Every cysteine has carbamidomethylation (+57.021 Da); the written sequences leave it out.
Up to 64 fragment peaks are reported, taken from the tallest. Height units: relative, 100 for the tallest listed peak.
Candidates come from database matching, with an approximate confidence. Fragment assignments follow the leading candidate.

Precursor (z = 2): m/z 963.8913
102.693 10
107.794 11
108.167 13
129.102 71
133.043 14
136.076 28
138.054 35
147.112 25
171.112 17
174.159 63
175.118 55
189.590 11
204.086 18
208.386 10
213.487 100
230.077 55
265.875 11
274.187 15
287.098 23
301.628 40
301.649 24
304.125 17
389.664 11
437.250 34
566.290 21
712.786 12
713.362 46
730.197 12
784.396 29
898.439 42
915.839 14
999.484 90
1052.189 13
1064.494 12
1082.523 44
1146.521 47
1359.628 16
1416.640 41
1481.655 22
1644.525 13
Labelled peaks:
mz,ion
999.484,y8
175.118,y1
230.077,b2
1146.521,y9
713.362,y5
1082.523,y9-CH4SO
898.439,y7
437.250,y3
784.396,y6
136.076,imm(Y)
287.098,b3
566.290,y4
1359.628,y12-CH4SO
274.187,y2
133.043,imm(C(cam))
Putative peptide: NDGCGGGYM[Oxidation]TNAFEYVR
Confidence: 0.99
Calculated mass: 1925.7672 Da | Precursor error: +0.4 ppm | Share of listed intensity explained: 47% | Neutral mass: 1925.768 Da

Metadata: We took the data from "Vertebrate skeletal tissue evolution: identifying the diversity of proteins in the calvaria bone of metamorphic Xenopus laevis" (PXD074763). Organism of origin: Xenopus laevis. Recorded for this sample: material: calvaria bone (frontoparietal); time: stage NF60 (metamorphic tadpole). Peptides were generated by digestion with trypsin. Run on Q Exactive HF-X. Peaks come from MaxQuant's processed lists, in which most multiply charged fragments are given as 1+.